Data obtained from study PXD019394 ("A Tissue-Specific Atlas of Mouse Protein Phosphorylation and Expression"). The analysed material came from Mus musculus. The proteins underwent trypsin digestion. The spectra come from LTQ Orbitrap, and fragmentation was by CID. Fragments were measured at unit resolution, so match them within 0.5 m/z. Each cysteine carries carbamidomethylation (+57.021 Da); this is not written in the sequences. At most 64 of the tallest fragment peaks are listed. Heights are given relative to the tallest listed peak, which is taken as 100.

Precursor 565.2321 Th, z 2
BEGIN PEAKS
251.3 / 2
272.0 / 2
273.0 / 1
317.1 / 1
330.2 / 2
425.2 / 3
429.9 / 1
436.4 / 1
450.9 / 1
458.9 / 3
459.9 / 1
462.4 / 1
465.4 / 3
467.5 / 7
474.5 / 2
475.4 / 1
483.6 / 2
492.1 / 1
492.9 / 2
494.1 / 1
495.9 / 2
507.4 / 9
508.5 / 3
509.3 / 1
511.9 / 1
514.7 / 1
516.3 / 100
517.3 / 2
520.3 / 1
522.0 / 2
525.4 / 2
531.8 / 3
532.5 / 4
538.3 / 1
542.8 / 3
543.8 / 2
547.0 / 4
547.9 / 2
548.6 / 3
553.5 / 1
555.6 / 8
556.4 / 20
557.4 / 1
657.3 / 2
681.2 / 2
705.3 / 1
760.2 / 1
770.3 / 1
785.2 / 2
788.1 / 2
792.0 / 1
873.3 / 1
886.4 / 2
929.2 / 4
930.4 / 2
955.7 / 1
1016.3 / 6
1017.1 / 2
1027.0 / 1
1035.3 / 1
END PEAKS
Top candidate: ISGSECAT(+79.97)PK, 95%
Elemental formula: C42H73N12O20PS
Matched intensity: 55%
Backbone bonds with an ion: 4 of 9
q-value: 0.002
From protein: Transcription initiation factor TFIID subunit 3 (Taf3, Q5HZG4)
Residues: 427-436
Peak assignments: [(425.2, "y3"), (785.2, "y6"), (929.2, "y8"), (465.4, "y8(2+)"), (1016.3, "y9"), (516.3, "precursor-H3PO4(2+)"), (556.4, "precursor-H2O(2+)")]